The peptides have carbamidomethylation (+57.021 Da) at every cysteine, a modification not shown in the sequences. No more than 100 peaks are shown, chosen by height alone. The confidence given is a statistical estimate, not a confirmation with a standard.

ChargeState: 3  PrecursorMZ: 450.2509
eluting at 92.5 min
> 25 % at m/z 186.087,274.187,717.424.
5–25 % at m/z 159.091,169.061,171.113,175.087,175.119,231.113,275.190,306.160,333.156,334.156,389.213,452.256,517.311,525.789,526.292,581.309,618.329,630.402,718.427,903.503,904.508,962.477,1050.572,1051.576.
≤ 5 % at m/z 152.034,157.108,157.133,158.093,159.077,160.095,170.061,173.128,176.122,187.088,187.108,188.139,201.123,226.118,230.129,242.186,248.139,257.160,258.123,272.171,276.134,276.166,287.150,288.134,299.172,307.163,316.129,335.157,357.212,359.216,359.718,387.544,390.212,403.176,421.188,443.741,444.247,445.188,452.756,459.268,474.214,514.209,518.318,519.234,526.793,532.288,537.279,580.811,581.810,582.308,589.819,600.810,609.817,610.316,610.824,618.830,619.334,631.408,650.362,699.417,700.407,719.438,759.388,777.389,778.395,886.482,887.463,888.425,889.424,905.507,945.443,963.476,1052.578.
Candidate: LGQFWSLKDVR
Probability correct: 99%
Mods: none
Formula: C63H97N17O16
Mass error: +0.7 ppm
Intensity explained: 81%
Protein match: GTP 3',8-cyclase (moaA, A0A850LKD1)
Residues: 205-215
Organism: Ruegeria pomeroyi
Neutral mass: 1347.731 Da
Residues whose order the peaks leave open: S6-L7
Peak identities: y1+ +R at 175.119, y2+ +V at 274.187, y3+ +D at 389.213, y4+ +K at 517.311, y6+ +SL at 717.424, y6++ at 359.216, y7+ +W at 903.503, y7++ at 452.256, y8+ +F at 1050.572, y8++ at 525.789, y9++ +Q at 589.819, y10++ +G at 618.329, b2+ +LG at 171.113, b3+ +Q at 299.172, y1-H2O+ at 157.108, y1-NH3+ at 158.093, y2-NH3+ at 257.160, y6-H2O+ at 699.417, y7-NH3+ at 886.482, y7-NH3++ at 443.741, y9-H2O++ at 580.811, y9-NH3++ at 581.309, y10-NH3++ at 609.817, precursor-H2O+++ at 444.247, int(SL-CO) at 173.128, int(GQ) at 186.087, int(SL) at 201.123, int(LK) at 242.186, int(QF-CO) at 248.139, int(QF) at 276.134, int(FW-CO) at 306.160, int(GQF) at 333.156, int(FW) at 334.156, int(LKD) at 357.212, int(FWS-H2O) at 403.176, int(FWS) at 421.188, int(GQFW) at 519.234, immonium W at 159.091, immonium W 13C at 160.095, y1+ 13C at 176.122, int(GQ) 13C at 187.088, y2+ 13C at 275.190, int(FW-CO) 13C at 307.163, int(FW) 13C at 335.157, y6++ 13C at 359.718, y7++ 13C at 452.756, y4+ 13C at 518.318, y8++ 13C at 526.292, y8++ 13C2 at 526.793, y9-NH3++ 13C at 581.810, y9-NH3++ 13C2 at 582.308, y10-NH3++ 13C at 610.316, y10++ 13C at 618.830, y10++ 13C2 at 619.334, y6+ 13C at 718.427, y7+ 13C at 904.508, y7+ 13C2 at 905.507, y8+ 13C at 1051.576, y8+ 13C2 at 1052.578

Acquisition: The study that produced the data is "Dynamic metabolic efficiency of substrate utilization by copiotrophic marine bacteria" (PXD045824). Organisms in this study: Alteromonas macleodii and Ruegeria pomeroyi DSS-3. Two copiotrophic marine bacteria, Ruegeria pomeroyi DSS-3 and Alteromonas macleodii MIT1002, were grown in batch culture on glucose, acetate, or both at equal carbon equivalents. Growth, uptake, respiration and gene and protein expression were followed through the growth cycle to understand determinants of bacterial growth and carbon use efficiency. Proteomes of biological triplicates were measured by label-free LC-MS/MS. Sample details: strain: DSS-3; material: cells; medium: glucose + acetate. Digestion protease: trypsin. Instrument of acquisition: Orbitrap Fusion.